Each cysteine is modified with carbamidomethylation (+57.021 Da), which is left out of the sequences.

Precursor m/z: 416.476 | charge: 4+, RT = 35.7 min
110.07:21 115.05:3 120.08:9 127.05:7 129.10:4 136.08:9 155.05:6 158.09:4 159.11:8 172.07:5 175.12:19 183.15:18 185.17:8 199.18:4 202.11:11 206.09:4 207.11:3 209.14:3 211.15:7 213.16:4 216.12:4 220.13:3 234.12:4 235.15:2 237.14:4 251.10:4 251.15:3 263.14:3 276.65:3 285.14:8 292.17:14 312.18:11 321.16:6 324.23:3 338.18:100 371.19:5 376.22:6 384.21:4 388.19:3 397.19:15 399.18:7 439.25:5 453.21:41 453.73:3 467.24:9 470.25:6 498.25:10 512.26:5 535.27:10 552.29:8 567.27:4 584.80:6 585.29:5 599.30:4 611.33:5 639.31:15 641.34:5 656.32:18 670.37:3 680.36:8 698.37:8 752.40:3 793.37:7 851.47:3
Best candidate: GNPIIVYLHGSAEHR (secure, 99%)
Modified residues: none
Molecular formula: C74H115N23O21
Monoisotopic mass: 1661.8638 Da
Explained intensity: 28%
Observed mass: 1661.875 Da
Marked peaks:
imm(H): 110.07
y_1: 175.12
y_6: 656.32
y_7^2: 397.19
y_2: 312.18
y_9^2: 535.27
imm(Y): 136.08
y_7: 793.37
y_10^2: 584.80
b_2-NH3: 155.05
y_11^2: 641.34
b_2: 172.07
y_4: 512.26
y_5: 599.30
y_1-NH3: 158.09
y_8^2: 453.73
internal PII: 324.23
y_7-H2O^2: 388.19

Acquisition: Sampled organism(s): Homo sapiens. Fragmentation | HCD.